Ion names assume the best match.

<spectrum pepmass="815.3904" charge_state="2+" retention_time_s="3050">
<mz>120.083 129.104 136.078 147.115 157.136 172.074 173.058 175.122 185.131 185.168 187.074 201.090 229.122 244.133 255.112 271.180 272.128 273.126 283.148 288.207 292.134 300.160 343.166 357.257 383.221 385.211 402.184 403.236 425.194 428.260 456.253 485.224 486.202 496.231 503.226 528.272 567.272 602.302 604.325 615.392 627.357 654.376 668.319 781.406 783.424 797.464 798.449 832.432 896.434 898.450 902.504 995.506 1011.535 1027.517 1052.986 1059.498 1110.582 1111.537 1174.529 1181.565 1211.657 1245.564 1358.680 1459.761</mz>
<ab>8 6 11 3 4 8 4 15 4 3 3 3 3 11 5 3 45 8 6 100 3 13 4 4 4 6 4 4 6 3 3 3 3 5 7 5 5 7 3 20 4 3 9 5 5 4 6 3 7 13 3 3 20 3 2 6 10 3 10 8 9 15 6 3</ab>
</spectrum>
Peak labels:
y1	147.115
y3	425.194
y4	496.231
y5	567.272
y6	668.319
y7	781.406
y8	896.434
y9	1059.498
y10	1174.529
y11	1245.564
b2	173.058
b3	272.128
b4	385.211
b5	456.253
y1-H2O	129.104
y6-CH4SO	604.325
y8-CH4SO	832.432
y9-CH4SO	995.506
y11-CH4SO	1181.565
a3	244.133
a5	428.260
IAD internal	300.160
Y immonium	136.078
Likeliest peptide: DGVIADYDITAAMM[Oxidation]K (55%); DGVIADYDITAAM[Oxidation]MK (45%)
Same sequence; the site is what is uncertain.
From protein: Cell shape-determining protein MreB (mreB, A0A1D2KDI7); Protein's organism: Brochothrix thermosphacta

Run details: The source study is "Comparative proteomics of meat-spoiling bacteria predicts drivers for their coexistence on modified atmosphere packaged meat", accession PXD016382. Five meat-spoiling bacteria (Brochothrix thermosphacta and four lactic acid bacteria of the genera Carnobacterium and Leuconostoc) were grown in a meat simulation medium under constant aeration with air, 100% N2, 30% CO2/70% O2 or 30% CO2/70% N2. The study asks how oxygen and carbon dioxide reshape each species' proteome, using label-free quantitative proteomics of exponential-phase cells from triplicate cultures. Protease used: trypsin. Peptides were fragmented with HCD and the spectra were recorded on Q Exactive HF-X.